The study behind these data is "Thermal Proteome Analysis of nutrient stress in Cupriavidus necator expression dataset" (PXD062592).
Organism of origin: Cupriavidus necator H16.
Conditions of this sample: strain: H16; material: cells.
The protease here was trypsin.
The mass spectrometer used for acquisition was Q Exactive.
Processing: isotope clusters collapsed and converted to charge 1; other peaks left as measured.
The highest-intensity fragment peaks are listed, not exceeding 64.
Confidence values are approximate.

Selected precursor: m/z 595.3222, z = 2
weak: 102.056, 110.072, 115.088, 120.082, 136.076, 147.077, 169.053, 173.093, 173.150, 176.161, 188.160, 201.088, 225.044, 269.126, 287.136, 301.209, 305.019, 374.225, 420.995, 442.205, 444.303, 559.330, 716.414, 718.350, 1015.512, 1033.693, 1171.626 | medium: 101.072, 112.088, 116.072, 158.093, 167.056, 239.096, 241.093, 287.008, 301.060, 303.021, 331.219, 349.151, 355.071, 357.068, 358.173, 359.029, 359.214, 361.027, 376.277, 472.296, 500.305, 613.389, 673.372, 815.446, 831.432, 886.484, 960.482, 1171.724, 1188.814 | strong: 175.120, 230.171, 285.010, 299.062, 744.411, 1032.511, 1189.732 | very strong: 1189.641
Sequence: (tmt)-ELSNAAAER (very strong)
Elemental formula: C46[13C]4H85N14[15N]O18
Calculated mass: 1188.6302 Da
Mass error: -0.3 ppm
Bonds covered: 8 of 8
Neutral mass: 1188.630 Da
Peptide ends: one end was not made by the enzyme
Order not fixed by the main ion series: none
Peak annotations: immonium E (102.06); immonium R-NH3 (112.09); y1-NH3 (158.09); y1 (175.12); tag ion (230.17); y2-NH3 (287.14); a1 (331.22); y3-NH3 (358.17); b1 (359.21); a2 (444.30); b2 (472.30); b3 (559.33); b4 (673.37); a5 (716.41); y7 (718.35); b5 (744.41); b6 (815.45); y8 (831.43); b7 (886.48); precursor (1189.64)